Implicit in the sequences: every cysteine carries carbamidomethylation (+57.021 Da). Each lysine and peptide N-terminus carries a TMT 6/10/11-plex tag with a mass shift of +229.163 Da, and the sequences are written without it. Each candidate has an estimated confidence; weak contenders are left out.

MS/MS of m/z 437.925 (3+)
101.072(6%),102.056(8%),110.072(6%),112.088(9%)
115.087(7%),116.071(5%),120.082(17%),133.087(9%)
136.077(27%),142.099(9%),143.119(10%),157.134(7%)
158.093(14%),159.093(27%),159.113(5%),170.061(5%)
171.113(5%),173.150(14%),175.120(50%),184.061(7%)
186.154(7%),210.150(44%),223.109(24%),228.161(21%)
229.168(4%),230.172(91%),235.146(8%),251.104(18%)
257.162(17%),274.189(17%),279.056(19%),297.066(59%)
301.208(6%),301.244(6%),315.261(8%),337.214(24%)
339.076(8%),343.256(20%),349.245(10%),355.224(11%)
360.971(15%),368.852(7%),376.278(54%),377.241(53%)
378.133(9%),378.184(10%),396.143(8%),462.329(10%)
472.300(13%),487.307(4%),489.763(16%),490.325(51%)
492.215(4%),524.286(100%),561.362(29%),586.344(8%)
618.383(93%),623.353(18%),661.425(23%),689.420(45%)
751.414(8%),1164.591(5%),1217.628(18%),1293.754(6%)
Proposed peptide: FLAGAVSYVR
Conf.: 99%
Modifications: only the fixed ones
Elemental formula: C59[13C]4H99N14[15N]O15
Share of listed intensity explained: 58%
Bonds covered: 8 of 9
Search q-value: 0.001
Protein: Aminotransferase (asdA, Q0K7D7)
Precursor neutral mass: 1310.753 Da
Residues whose order the peaks leave open: S7-Y8
Matched peaks: imm(R-NH3) 112.088, imm(F) 120.082, imm(Y) 136.077, int. AV-CO 143.119, y1-NH3 158.093, int. AV 171.113, y1 175.120, int. SY-CO 223.109, whole tag 230.172, int. SY 251.104, y2-NH3 257.162, y2 274.189, a1 349.245, b1 377.241, a2 462.329, b2 490.325, y4 524.286, b3 561.362, b4 618.383, y5 623.353, a5 661.425, b5 689.420, y7 751.414

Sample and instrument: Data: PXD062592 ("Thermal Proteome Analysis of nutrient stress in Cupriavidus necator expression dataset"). Derived from Cupriavidus necator H16. The sample: strain: H16; material: cells. The digest was prepared with trypsin. MS/MS acquired on Q Exactive. Note that fragments of known charge are reported as if singly charged.